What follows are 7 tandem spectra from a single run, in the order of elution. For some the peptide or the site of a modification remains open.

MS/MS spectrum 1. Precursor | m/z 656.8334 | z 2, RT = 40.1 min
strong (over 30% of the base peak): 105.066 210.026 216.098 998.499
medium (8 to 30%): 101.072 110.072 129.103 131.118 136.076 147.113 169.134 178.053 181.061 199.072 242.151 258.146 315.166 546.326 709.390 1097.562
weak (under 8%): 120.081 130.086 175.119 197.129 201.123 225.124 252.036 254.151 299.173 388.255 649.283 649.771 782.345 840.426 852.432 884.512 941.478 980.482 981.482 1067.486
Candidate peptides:
1. SQVGTMYAT[+27.9949]KAK - 80%
2. SQVGTMYATK[+27.9949]AK - 10%
Localization is not certain.
Matched peaks (top candidate):
| m/z | ion |
|---|---|
| 216.098 | b2 |
| 998.499 | y9 |
| 1097.562 | y10 |
| 546.326 | y5 |
| 101.072 | imm Q |
| 129.103 | y1-H2O |
| 709.390 | y6 |
| 136.076 | imm Y |
| 258.146 | int(T[+27.9949]K) |
| 147.113 | y1 |
| 199.072 | b2-NH3 |
| 315.166 | b3 |
| 840.426 | y7 |
| 130.086 | y1-NH3 |
| 201.123 | y2-NH3 |
| 941.478 | y8 |
| 981.482 | y9-H2O 13C |
| 980.482 | y9-H2O |

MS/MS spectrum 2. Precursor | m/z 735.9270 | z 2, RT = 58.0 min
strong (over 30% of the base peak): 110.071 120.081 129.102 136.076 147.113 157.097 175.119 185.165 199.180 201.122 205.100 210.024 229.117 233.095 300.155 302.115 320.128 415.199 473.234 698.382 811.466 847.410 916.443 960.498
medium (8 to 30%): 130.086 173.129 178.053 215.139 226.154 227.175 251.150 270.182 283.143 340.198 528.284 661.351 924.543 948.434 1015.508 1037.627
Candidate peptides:
1. TMSILLIPKPNKD isolated at M+1 - 99%
Bonds covered: 7 of 12
Matched peaks:
| m/z | ion |
|---|---|
| 698.382 | y6 |
| 473.234 | y4 |
| 302.115 | b3-H2O |
| 205.100 | a2 |
| 415.199 | b4-H2O |
| 233.095 | b2 |
| 811.466 | y7 |
| 320.128 | b3 |
| 924.543 | y8 |
| 1037.627 | y9 |
| 340.198 | int(KPN) |
| 528.284 | b5-H2O |

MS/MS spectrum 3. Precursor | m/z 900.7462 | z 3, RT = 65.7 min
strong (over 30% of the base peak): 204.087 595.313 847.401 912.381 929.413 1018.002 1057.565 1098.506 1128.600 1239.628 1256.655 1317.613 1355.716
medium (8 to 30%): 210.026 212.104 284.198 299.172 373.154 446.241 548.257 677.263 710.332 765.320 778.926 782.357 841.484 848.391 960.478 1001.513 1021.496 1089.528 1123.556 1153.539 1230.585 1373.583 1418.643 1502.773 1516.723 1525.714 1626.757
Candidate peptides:
1. MTSANPN[+0.9840]GNWTSSDLYIHDGSYLR - 50%
2. MTSANPNGNWTSSDLYIHDGSYLR isolated at M+1 - 30%
3. MTSANPNGN[+0.9840]WTSSDLYIHDGSYLR - 10%
Either deamidation, or the instrument picked a heavier isotope.
Matched peaks (top candidate):
| m/z | ion |
|---|---|
| 847.401 | y7 |
| 1098.506 | y19^2 |
| 595.313 | y5 |
| 960.478 | y8 |
| 1123.556 | y9 |
| 1626.757 | y14 |
| 373.154 | b4-H2O |
| 1525.714 | y13 |
| 710.332 | y6 |

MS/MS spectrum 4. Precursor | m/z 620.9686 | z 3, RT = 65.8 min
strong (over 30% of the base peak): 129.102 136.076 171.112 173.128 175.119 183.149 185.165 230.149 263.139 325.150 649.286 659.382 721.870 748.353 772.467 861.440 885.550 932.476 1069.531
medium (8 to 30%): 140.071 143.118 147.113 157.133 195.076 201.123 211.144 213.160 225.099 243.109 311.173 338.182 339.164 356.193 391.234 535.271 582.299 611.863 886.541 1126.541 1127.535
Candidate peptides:
1. ETGEPIYHAIVWQC[+57.0215]R isolated at M+2 - 99%
Bonds covered: 7 of 14
Matched peaks:
| m/z | ion |
|---|---|
| 932.476 | y7 |
| 721.870 | y11^2 |
| 748.353 | y5 |
| 1069.531 | y8 |
| 861.440 | y6 |
| 325.150 | y4^2 |
| 136.076 | imm Y |
| 649.286 | y4 |
| 175.119 | y1 |
| 535.271 | y8^2 |
| 582.299 | int(PIYHA) |

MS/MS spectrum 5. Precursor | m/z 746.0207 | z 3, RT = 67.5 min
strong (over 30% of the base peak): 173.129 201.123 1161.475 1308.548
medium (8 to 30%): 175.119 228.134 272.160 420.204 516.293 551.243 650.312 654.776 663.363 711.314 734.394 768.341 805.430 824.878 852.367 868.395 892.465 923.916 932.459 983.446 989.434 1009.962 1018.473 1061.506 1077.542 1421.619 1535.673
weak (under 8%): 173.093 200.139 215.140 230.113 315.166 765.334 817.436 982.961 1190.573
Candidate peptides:
1. TVATQSLNIFGDHSDVMAC[+71.0371]R - 75%
Matched peaks:
| m/z | ion |
|---|---|
| 173.129 | a2 |
| 201.123 | b2 |
| 1308.548 | y11 |
| 1161.475 | y10 |
| 868.395 | y15^2 |
| 989.434 | y8 |
| 654.776 | y11^2 |
| 228.134 | int(LN) |
| 650.312 | y5 |
| 852.367 | y7 |
| 768.341 | y13^2 |
| 272.160 | b3 |
| 1018.473 | y18^2 |
| 175.119 | y1 |
| 923.916 | y16-NH3^2 |
| 711.314 | y12^2 |
| 824.878 | y14^2 |
| 1421.619 | y12 |
| 1535.673 | y13 |
| 551.243 | y4 |
| 1009.962 | y18-NH3^2 |
| 420.204 | y3 |
| 765.334 | y6 |
| 200.139 | int(LN-CO) |
| 315.166 | int(SLN) |
| 173.093 | int(AT) |
| 230.113 | int(TQ) |
| 982.961 | y17^2 |

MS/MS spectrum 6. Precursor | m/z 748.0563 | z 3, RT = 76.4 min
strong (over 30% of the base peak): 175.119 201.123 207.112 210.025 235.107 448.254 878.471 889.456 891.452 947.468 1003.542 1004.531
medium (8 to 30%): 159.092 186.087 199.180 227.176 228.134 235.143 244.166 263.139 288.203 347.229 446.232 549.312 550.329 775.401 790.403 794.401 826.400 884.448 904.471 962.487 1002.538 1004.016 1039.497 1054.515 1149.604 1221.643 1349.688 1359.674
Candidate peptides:
1. IHVGAALTDLGDDAPEDYIVR isolated at M+2 - 90%
Bonds covered: 7 of 20
Matched peaks:
| m/z | ion |
|---|---|
| 891.452 | y7 |
| 175.119 | y1 |
| 878.471 | b9 |
| 962.487 | y8 |
| 446.232 | y7^2 |
| 549.312 | b6 |
| 794.401 | y6 |
| 550.329 | y4 |
| 228.134 | int(VGA) |

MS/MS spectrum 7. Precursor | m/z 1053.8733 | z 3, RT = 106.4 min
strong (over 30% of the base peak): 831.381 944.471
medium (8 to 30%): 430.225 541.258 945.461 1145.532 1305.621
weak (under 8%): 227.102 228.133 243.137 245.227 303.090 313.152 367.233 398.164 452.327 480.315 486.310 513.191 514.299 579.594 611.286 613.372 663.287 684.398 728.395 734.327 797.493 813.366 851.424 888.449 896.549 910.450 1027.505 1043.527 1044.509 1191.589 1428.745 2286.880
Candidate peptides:
1. LGIPVFGIVDTNSDPTNIDFVIPANDDATK isolated at M+1 - 85%
Bonds covered: 11 of 29
Matched peaks:
| m/z | ion |
|---|---|
| 831.381 | y8 |
| 944.471 | y9 |
| 541.258 | int(PTNID) |
| 1305.621 | y12 |
| 1428.745 | b14 |
| 514.299 | int(PVFGI) |
| 1043.527 | y10 |
| 663.287 | y6 |
| 367.233 | int(GIPV) |
| 797.493 | b8 |
| 813.366 | y8-H2O |
| 684.398 | b7 |
| 480.315 | b5 |
| 513.191 | int(PANDD) |
| 398.164 | int(PAND) |
| 734.327 | y7 |
| 896.549 | b9 |
| 228.133 | int(NI) |

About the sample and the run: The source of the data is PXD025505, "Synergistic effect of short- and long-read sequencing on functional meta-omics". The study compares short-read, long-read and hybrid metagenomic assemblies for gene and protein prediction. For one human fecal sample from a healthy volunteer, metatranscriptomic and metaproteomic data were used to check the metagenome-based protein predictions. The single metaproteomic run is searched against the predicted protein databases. Sample conditions: organism: human gut metagenome; material: feces; clinical group: healthy; extract: protein fraction from sequential DNA/RNA/protein extraction, in-gel tryptic digest. Proteolytic enzyme: trypsin. Instrument used: Q Exactive HF.